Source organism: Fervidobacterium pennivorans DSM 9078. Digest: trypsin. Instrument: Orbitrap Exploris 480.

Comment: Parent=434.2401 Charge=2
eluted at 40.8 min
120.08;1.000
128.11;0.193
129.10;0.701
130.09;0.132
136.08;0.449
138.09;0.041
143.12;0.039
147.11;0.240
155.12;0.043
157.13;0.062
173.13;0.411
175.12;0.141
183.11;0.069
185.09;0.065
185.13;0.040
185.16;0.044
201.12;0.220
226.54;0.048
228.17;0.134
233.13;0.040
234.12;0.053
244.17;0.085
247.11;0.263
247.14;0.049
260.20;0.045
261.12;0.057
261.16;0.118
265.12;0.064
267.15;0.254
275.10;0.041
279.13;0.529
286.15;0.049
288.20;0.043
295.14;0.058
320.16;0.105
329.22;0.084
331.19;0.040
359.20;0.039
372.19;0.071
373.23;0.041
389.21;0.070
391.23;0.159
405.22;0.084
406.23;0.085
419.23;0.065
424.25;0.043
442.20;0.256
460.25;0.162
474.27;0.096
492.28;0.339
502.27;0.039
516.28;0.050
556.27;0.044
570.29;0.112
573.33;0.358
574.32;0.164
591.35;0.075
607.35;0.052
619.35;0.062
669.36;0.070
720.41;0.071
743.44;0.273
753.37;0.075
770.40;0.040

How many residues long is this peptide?
Residues: 8.

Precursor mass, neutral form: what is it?
Subtract 1.00728 from the m/z and multiply the result by 2: 866.466 Da.

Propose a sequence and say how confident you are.
FFIAQGGK
Match probability: 99%

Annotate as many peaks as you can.
immonium F: 120.08
y1-H2O: 129.10
y1-NH3: 130.09
y1: 147.11
y3: 261.16
a2: 267.15
b2: 295.14
y4-NH3: 372.19
y4: 389.21
y5: 460.25
y6: 573.33
y7: 720.41

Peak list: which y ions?
y1, y3, y4, y5, y6 and y7.